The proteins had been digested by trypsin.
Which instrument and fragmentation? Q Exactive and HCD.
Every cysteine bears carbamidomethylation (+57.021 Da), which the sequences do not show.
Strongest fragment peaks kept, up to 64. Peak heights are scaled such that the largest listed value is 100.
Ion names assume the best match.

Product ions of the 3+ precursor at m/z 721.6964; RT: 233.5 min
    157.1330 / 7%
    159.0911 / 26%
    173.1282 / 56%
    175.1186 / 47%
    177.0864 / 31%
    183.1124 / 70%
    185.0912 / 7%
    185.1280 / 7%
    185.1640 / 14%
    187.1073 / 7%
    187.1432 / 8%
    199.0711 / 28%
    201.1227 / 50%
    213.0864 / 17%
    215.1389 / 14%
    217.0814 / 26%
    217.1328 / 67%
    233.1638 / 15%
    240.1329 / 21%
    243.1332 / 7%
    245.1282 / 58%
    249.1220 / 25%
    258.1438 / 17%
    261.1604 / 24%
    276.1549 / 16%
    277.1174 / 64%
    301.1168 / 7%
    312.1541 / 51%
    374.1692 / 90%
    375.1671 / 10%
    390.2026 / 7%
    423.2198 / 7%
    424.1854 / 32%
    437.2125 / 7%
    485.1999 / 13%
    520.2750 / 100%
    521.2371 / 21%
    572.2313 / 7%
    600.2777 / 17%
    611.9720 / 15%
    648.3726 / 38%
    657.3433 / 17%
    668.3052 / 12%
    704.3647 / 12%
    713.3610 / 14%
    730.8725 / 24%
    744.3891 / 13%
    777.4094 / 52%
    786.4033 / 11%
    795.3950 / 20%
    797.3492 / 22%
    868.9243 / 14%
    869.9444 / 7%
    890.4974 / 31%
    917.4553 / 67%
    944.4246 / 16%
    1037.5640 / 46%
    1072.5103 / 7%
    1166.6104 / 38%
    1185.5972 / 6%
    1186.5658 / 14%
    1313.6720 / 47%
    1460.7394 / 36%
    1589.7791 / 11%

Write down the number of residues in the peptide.
A total of 17 residues.

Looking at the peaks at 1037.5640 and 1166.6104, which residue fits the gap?
Peak-to-peak difference 129.0464; matches glutamate (E), residue mass 129.0426.

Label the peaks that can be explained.
- 276.1549: y_2 +EK
- 423.2198: y_3 +F
- 520.2750: y_4 +P
- 648.3726: y_5 +K
- 777.4094: y_6 +E
- 890.4974: y_7 +I
- 1037.5640: y_8 +F
- 1166.6104: y_9 +E
- 1313.6720: y_10 +F
- 657.3433: y_10^2+
- 1460.7394: y_11 +F
- 730.8725: y_11^2+
- 1589.7791: y_12 +E
- 795.3950: y_12^2+
- 868.9243: y_13^2+ +F
- 917.4553: y_14^2+ +P
- 611.9720: y_14^3+
- 201.1227: b_2 +IS
- 258.1438: y_2-H2O
- 183.1124: b_2-H2O
- 312.1541: b_3-H2O
- 173.1282: a_2
- 199.0711: int. SE-H2O
- 215.1389: int. IE-CO
- 217.0814: int. SE
- 217.1328: int. PF-CO
- 233.1638: int. FI-CO
- 243.1332: int. IE
- 245.1282: int. PF
- 249.1220: int. FE-CO
- 261.1604: int. FI
- 277.1174: int. FE
- 374.1692: int. EPF
- 390.2026: int. EFI
- 424.1854: int. FEF
- 521.2371: int. PFEF
- 668.3052: int. PFEFF
- 797.3492: int. PFEFFE

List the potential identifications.
ISEPFEFFEFIEKPFEK (confident, 99%)